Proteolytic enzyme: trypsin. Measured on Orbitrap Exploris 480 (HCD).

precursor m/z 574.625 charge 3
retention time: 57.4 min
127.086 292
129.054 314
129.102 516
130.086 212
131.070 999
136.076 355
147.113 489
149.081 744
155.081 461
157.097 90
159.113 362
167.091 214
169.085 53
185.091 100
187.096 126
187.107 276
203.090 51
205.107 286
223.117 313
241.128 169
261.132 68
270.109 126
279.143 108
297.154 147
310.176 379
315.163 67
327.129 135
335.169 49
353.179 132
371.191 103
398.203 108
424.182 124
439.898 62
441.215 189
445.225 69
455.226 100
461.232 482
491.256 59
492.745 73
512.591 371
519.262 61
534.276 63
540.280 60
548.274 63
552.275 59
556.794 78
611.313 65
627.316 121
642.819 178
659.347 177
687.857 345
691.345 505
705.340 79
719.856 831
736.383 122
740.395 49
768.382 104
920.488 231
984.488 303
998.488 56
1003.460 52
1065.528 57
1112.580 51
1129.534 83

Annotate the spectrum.
147.113  y1 +K
310.176  y2 +Y
441.215  y3 +M
540.280  y4 +V
627.316  y5 +S
740.395  y6 +I
984.488  y8 +PM[Oxidation]
492.745  y8^2+
1112.580  y9 +K
556.794  y9^2+
642.819  y11^2+ +GD
691.345  y12^2+ +P
719.856  y13^2+ +G
768.382  y14^2+ +P
512.591  y14^3+
187.107  b2 +VS
548.274  b11^2+
129.102  y1-H2O
130.086  y1-NH3
920.488  y8-CH4SO
659.347  y12-CH4SO^2+
687.857  y13-CH4SO^2+
736.383  y14-CH4SO^2+
159.113  a2
270.109  internal-PGD
327.129  internal-GPGD
398.203  internal-PGDK
424.182  internal-PGPGD
552.275  internal-PGPGDK
136.076  imm. Y

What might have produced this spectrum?
#1 VSPGPGDKPM[Oxidation]ISVMYK - 0.99